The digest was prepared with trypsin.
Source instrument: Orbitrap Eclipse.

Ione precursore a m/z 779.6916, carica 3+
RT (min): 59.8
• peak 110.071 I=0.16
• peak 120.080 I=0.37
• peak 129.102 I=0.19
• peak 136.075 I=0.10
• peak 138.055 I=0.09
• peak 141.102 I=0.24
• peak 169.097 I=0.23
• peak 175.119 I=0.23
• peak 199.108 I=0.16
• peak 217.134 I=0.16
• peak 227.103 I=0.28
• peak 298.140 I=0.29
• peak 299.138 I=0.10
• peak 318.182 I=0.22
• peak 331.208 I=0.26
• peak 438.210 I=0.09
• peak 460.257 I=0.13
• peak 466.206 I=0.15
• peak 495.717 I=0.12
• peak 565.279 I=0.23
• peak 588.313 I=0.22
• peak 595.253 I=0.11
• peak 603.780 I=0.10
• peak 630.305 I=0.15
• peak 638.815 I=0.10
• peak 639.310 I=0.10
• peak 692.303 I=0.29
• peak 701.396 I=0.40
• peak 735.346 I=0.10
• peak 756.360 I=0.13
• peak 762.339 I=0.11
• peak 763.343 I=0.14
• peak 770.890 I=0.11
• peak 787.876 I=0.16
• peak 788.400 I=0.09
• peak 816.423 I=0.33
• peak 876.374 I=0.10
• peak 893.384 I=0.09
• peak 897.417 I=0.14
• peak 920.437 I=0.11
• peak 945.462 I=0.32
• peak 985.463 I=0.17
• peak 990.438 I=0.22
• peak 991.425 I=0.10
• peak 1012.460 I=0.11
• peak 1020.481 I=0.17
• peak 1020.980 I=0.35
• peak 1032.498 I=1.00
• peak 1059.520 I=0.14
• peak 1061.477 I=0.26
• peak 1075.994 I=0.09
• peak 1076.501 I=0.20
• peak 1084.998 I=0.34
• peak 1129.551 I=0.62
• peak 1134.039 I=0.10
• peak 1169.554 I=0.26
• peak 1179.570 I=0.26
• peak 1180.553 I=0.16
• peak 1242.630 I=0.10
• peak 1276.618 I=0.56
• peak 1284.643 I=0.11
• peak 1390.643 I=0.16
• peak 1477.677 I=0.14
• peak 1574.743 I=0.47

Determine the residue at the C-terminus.
R, arginine.

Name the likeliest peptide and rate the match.
APEAEGAHPSNPFSEDLQEGVR
Reliability: probable, 90%
Close rivals: none close

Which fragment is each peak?
110.071 is H immonium | 120.080 is F immonium | 141.102 is a2 | 169.097 is b2 | 175.119 is y1 | 199.108 is int(PE-CO) | 227.103 is int(PE) | 298.140 is b3 | 299.138 is int(PSN) | 331.208 is y3 | 460.257 is y4 | 588.313 is y5 | 630.305 is y11-NH3++ | 638.815 is y11++ | 701.396 is y6 | 735.346 is a8 | 763.343 is b8 | 787.876 is y14++ | 816.423 is y7 | 920.437 is y17++ | 945.462 is y8 | 1020.481 is y19++ | 1020.980 is y19++ M+1 | 1032.498 is y9 | 1061.477 is b11 | 1075.994 is y20-H2O++ | 1076.501 is y20-NH3++ | 1084.998 is y20++ | 1179.570 is y10 | 1276.618 is y11 | 1390.643 is y12 | 1477.677 is y13 | 1574.743 is y14